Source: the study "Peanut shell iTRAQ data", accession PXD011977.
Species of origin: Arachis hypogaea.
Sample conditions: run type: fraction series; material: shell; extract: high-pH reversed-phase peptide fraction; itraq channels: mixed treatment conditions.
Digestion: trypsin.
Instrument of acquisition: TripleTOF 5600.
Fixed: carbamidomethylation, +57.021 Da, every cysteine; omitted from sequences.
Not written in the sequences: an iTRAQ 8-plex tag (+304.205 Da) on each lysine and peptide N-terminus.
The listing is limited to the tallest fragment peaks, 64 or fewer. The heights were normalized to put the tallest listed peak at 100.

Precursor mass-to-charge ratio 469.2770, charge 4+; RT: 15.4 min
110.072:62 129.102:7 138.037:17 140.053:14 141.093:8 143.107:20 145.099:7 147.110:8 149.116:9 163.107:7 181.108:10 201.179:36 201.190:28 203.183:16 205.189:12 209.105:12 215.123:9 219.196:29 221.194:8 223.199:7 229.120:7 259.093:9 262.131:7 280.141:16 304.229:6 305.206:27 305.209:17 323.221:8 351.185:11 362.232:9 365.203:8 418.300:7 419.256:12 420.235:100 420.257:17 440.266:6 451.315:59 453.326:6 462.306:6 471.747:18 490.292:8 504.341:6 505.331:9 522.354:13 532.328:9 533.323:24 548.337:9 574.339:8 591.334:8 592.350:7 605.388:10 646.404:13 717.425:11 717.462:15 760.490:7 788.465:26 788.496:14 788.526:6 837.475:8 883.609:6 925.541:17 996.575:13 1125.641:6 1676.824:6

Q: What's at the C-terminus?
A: Lysine, symbol K.

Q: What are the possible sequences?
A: DILAAHAVEQAK, probability 99%

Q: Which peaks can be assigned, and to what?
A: imm H (110.07) | int(AAH) (280.14) | cleaved tag (305.21) | b1 (420.24) | y1 (451.32) | y2-H2O (504.34) | a2 (505.33) | y2 (522.35) | b2 (533.32) | b8++ (548.34) | b3 (646.40) | b4 (717.46) | a5 (760.49) | b5 (788.50) | b6 (925.54) | b7 (996.58)

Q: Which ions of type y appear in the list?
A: y1 and y2.